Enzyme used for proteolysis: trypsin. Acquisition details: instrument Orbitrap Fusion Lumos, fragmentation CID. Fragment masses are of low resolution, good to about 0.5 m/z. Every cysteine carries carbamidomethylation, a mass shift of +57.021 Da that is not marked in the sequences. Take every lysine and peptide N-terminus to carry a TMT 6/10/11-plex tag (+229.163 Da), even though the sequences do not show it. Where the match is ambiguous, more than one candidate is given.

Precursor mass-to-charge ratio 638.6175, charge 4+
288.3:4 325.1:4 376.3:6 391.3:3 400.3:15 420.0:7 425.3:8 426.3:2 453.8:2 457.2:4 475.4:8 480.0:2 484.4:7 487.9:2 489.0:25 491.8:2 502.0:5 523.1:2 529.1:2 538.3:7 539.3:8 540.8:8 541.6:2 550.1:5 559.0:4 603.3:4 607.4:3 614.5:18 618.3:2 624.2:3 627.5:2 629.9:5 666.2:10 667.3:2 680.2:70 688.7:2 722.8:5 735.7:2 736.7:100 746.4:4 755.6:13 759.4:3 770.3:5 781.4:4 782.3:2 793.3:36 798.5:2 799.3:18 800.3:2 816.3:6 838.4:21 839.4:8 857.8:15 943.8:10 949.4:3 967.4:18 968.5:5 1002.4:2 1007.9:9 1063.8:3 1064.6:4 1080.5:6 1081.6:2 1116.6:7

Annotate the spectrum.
{"288.3": "y2", "425.3": "y3", "538.3": "y4", "666.2": "y5", "781.4": "y6", "838.4": "y7", "967.4": "y8", "1080.5": "y9", "540.8": "y9²⁺", "489.0": "b4²⁺", "614.5": "b7²⁺", "680.2": "b8²⁺", "736.7": "b9²⁺", "857.8": "b11²⁺", "943.8": "b13²⁺", "1007.9": "b14²⁺", "755.6": "b16³⁺", "949.4": "y8-H2O", "793.3": "b10²⁺ or b17³⁺", "426.3": "y3 M+1", "667.3": "y5 M+1", "782.3": "y6 M+1", "839.4": "y7 M+1", "968.5": "y8 M+1", "1081.6": "y9 M+1"}

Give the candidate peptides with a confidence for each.
  FEIKPPGMIIEGDQLHIR - very strong